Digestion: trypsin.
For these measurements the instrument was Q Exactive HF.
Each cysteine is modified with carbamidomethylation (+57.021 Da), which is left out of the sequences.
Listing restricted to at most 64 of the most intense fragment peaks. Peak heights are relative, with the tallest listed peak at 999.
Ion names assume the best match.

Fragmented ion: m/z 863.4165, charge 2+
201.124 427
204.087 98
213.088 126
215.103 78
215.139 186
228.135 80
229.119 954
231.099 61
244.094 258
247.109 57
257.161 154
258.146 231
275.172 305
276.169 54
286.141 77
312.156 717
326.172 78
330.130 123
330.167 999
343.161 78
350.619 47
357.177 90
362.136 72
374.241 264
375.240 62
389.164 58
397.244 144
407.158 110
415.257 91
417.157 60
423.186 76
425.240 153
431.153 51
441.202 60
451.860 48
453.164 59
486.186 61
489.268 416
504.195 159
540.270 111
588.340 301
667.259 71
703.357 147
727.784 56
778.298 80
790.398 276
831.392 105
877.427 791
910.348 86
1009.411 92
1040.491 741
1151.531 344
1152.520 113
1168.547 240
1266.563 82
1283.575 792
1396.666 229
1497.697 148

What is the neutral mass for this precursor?
1724.818 Da [(m/z − 1.00728) × 2].

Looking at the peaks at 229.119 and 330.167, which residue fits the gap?
Measured gap 101.048 versus residue mass 101.048: a match to threonine (T).

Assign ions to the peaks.
ion	m/z
y2	275.172
y3	374.241
y4	489.268
y5	588.340
y6	703.357
y7	790.398
y8	877.427
y9	1040.491
y10	1168.547
y11	1283.575
y12	1396.666
y13	1497.697
b2	229.119
b3	330.167
y2-H2O	257.161
y2-NH3	258.146
y10-NH3	1151.531
y11-NH3	1266.563
b3-H2O	312.156
b4-H2O	425.240
b5-H2O	540.270
b7-H2O	831.392
a2	201.124
int. ET-H2O	213.088
int. DV	215.103
int. TI	215.139
int. VQ	228.135
int. ET	231.099
int. DQ	244.094
int. DVD	330.130
int. DVQ	343.161
int. IDQ	357.177
int. SSDV	389.164
int. DQY	407.158
int. YSSD	453.164

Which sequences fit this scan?
VETIDQYSSDVDVQK
How sure: almost certain, 99%

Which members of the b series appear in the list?
b2 and b3.